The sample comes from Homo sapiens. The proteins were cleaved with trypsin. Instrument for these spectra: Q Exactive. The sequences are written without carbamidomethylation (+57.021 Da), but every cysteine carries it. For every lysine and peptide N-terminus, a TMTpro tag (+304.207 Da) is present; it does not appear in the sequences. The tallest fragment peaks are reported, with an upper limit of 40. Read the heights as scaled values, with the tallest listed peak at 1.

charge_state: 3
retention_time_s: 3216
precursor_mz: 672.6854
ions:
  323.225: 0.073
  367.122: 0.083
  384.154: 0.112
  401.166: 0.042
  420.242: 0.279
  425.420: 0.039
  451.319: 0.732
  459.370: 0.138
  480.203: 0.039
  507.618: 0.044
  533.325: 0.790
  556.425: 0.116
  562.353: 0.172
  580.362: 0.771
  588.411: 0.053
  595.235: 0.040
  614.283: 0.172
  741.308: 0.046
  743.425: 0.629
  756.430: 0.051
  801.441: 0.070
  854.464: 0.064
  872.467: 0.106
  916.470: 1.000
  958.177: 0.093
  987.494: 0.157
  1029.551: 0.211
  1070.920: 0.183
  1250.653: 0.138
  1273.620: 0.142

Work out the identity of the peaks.
384.154 → int(PNGD)
401.166 → int(GDID)
420.242 → b1
451.319 → y1
533.325 → b2
562.353 → y2-H2O
580.362 → y2
743.425 → y3
801.441 → b5
854.464 → y4-H2O
872.467 → y4
916.470 → b6
987.494 → y5
1029.551 → b7
1273.620 → b9

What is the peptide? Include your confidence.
{"DLPNGDIDEYEK": "99%"}

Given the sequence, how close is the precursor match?
theoretical_mz=672.6854; error=0.0 ppm.